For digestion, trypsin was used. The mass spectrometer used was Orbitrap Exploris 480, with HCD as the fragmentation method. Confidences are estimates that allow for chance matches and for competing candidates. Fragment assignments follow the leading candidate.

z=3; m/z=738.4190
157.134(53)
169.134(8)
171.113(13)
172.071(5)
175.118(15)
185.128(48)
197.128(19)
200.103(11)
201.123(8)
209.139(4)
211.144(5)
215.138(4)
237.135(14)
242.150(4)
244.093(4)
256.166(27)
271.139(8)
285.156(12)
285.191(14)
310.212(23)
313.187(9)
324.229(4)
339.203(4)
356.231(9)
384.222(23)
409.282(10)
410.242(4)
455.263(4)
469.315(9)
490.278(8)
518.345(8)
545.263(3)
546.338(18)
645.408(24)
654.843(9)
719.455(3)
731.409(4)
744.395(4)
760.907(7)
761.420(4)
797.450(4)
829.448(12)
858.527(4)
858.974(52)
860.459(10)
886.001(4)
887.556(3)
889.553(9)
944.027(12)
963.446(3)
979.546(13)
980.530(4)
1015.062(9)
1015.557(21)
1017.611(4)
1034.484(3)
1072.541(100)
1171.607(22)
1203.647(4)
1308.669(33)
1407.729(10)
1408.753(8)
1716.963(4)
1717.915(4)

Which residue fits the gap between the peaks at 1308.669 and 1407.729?
The step is 99.060; valine (V) has residue mass 99.068 and matches it.

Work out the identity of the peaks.
157.134 [a2]; 169.134 [int PV-CO]; 171.113 [int GI]; 175.118 [y1]; 185.128 [b2]; 197.128 [int PV]; 200.103 [int AAG]; 209.139 [int VH-CO]; 211.144 [int IP]; 237.135 [int VH]; 242.150 [int QL]; 256.166 [b3]; 310.212 [int IPV]; 313.187 [int LAAG]; 339.203 [int QLP]; 356.231 [a5]; 384.222 [b5]; 409.282 [int PVLV]; 410.242 [int QLPA]; 490.278 [y4]; 546.338 [int PVLVH]; 645.408 [int PVLVHV]; 654.843 [y11++]; 760.907 [y13++]; 858.974 [y15++]; 860.459 [y7]; 944.027 [y17++]; 979.546 [y18++]; 1015.062 [y19++]; 1015.557 [y19++ 13C]; 1072.541 [y9]; 1171.607 [y10]; 1308.669 [y11]; 1407.729 [y12]

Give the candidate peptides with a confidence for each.
ALAAGIPVLVHVPDEQLPAFR
Reliability: 0.99

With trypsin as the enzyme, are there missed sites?
Count: 0.

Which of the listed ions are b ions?
b2, b3 and b5.

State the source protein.
DUF2478 domain-containing protein (Pden_2557, A1B550), residues 123 to 143.

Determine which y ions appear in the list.
y1, y4, y7, y9, y10, y11, y12, y13, y15, y17, y18 and y19.